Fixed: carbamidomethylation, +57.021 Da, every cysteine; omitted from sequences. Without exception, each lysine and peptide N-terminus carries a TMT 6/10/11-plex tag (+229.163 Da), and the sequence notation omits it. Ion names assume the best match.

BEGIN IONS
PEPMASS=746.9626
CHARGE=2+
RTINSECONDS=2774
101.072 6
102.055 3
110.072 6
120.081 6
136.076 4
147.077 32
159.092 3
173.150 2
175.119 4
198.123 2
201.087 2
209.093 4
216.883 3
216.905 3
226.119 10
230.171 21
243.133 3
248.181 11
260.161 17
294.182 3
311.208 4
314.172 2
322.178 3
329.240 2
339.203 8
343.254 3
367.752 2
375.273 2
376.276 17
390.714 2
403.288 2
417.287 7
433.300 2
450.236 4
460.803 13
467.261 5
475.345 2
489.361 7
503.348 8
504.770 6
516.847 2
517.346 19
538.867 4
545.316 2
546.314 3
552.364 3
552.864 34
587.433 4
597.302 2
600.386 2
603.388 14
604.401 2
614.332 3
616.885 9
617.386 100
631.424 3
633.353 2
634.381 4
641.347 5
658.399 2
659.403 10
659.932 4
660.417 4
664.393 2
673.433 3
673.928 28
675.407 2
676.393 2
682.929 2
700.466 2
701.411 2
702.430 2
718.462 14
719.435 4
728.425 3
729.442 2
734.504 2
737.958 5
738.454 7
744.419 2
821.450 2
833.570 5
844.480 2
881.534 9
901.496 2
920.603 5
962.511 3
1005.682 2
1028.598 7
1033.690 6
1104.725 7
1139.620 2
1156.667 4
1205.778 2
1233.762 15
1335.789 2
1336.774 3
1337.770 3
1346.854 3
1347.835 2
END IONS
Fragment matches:
- 617.386: b7++
- 552.864: b6++
- 147.077: y1
- 673.928: b8++
- 230.171: tag ion
- 517.346: b5++
- 260.161: y2
- 1233.762: b7
- 460.803: b4++
- 1104.725: b6
- 738.454: parent-NH3++
- 120.081: immonium F
- 1033.690: b5
- 101.072: immonium Q
- 737.958: parent-H2O++
- 833.570: b3
- 920.603: b4
- 587.433: b1
- 1346.854: b8
- 243.133: y2-NH3
- 102.055: immonium E
- 1205.778: a7
- 734.504: b2
- 314.172: internal-LAE
- 201.087: internal-AE
Likeliest peptide: KFVSLAELQ
Certainty: 99%
Other candidates: none in contention
Modifications: only the fixed ones; Mass error: +2.7 ppm; Share of listed intensity explained: 54%; Protein: Epoxide hydrolase 1 (Ephx1, P07687); Observed mass: 1491.911 Da; Order taken from the database: none

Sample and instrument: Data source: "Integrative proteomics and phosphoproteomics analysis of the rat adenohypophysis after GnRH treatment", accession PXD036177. This one is from Rattus norvegicus. Experimental condition: material: adenohypophysis; multiplexed conditions: negative control and GnRH (gonadorelin) treated. enzyme=trypsin. Acquired on Q Exactive HF with HCD.